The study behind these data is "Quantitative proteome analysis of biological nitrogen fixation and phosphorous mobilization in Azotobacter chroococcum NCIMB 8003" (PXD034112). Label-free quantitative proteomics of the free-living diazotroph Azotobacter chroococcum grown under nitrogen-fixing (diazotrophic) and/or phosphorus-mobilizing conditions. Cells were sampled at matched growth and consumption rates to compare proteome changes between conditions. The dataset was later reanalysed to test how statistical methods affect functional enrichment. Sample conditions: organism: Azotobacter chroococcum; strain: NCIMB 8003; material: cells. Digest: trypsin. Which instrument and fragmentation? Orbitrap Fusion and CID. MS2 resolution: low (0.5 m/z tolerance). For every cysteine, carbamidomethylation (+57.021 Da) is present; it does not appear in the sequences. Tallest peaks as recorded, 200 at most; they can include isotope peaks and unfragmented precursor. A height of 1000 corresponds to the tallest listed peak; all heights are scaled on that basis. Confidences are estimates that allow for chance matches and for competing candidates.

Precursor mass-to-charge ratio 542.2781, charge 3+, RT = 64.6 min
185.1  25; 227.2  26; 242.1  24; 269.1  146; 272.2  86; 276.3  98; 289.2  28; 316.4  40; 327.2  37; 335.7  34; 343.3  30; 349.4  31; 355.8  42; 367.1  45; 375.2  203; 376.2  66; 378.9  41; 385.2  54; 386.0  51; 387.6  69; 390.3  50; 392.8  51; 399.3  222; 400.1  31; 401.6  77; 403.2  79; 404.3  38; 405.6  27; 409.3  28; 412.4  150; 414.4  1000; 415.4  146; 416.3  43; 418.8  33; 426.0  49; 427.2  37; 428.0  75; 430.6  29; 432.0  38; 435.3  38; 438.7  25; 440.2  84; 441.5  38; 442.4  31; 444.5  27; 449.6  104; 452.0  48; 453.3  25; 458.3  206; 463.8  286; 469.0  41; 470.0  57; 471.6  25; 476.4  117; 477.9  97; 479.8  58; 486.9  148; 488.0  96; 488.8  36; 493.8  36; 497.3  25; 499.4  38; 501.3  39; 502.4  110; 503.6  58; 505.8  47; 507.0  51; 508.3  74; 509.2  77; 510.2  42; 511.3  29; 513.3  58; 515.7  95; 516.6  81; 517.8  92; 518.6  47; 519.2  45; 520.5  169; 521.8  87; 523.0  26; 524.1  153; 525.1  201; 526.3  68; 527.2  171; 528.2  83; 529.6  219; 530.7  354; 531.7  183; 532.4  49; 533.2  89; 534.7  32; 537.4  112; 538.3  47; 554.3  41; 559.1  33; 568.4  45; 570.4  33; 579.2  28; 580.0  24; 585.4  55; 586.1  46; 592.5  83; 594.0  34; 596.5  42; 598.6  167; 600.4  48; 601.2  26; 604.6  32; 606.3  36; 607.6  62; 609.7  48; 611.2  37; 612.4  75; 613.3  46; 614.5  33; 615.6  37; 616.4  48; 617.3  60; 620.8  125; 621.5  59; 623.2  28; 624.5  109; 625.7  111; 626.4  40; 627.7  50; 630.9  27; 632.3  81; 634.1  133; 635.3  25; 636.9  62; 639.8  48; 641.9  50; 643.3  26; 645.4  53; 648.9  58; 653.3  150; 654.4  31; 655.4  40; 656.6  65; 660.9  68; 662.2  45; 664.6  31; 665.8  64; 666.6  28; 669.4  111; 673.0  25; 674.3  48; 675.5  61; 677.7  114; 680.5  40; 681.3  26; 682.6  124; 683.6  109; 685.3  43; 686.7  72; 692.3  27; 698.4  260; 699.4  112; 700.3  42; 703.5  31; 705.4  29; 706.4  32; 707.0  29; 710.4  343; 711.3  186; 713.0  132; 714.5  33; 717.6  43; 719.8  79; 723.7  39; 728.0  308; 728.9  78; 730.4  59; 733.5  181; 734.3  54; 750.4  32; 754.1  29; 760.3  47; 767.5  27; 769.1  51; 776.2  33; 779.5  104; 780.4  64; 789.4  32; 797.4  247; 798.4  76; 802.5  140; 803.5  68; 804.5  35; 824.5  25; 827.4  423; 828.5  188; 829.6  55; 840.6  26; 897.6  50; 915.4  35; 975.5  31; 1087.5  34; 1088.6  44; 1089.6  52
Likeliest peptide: GITLCEQLGDYVTR
Probability: 99%
Modifications: only the fixed ones; Calculated mass: 1623.7927 Da; Precursor error: +12.2 ppm; Share of listed intensity explained: 19%; Bonds covered: 10 of 13; Order not fixed by the main ion series: G1-I2, C5-E6, T13-R14
Annotated peaks: 272.2 -> b3 | 276.3 -> y2 | 375.2 -> y3 | 376.2 -> y3 isotope | 385.2 -> b4 | 412.4 -> y7 2+ | 458.3 -> b8 2+ | 476.4 -> y8 2+ | 477.9 -> b9-H2O 2+ | 486.9 -> b9 2+ | 527.2 -> b5-H2O | 620.8 -> y10 2+ | 625.7 -> b11 2+ | 653.3 -> y5 | 654.4 -> y5 isotope | 674.3 -> b6 | 677.7 -> y11 2+ | 710.4 -> y6 | 711.3 -> y6 isotope | 728.0 -> y12 2+ | 802.5 -> b7 | 803.5 -> b7 isotope | 1087.5 -> b10